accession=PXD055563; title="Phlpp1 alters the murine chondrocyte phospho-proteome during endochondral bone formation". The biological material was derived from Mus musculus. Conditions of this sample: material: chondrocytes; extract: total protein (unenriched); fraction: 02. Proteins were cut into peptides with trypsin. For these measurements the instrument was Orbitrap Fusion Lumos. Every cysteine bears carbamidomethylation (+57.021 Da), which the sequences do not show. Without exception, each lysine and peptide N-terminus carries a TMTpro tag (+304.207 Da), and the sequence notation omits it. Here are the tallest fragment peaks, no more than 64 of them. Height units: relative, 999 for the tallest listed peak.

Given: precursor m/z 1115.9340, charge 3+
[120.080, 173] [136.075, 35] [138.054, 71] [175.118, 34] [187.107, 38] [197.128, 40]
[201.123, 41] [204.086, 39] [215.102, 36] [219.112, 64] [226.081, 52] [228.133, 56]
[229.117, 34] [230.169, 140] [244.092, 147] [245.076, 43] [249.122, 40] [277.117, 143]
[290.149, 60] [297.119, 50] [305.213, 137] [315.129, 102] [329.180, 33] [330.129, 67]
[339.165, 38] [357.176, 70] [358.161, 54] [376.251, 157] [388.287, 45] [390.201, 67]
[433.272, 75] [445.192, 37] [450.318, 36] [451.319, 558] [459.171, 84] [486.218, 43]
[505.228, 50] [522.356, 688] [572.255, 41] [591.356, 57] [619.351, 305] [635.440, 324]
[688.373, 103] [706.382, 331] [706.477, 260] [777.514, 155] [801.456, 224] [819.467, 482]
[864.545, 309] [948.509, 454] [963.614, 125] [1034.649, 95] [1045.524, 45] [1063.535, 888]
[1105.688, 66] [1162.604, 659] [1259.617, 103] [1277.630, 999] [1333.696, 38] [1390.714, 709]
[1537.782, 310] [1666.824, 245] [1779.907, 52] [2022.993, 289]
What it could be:
1) AGWSLEDVDLFEINEAFAAVSAAIAK	0.99
Share of listed intensity explained: 95%; Backbone bonds with an ion: 23 of 25; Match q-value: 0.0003; Protein match: Acetyl-CoA acetyltransferase, cytosolic (Acat2, Q8CAY6); Position in protein: 308-333; Taxon: Mus musculus
Peak identities: imm F 120.08, int VS 187.11, int SL 201.12, int DV 215.10, int AF 219.11, int NE-H2O 226.08, int IN 228.13, int DL 229.12, int NE 244.09, int ED 245.08, int FE-CO 249.12, int FE 277.12, int AFA 290.15, int NEA-H2O 297.12, cleaved tag 305.21, int NEA 315.13, int AAVS 329.18, int DVD 330.13, int EIN-H2O 339.17, int EIN 357.18, int LED 358.16, b1 376.25, int LFE 390.20, b2 433.27, int SLED 445.19, y1 451.32, int EDVD 459.17, int EINE 486.22, int DLFE 505.23, y2 522.36, a3 591.36, b3 619.35, y3 635.44, b4-H2O 688.37, b4 706.38, y4 706.48, y5 777.51, b5-H2O 801.46, b5 819.47, y6 864.55, b6 948.51, y7 963.61, y8 1034.65, b7-H2O 1045.52, b7 1063.54, y9 1105.69, b8 1162.60, b9-H2O 1259.62, b9 1277.63, b10 1390.71, b11 1537.78, b12 1666.82, b13 1779.91, b15 2022.99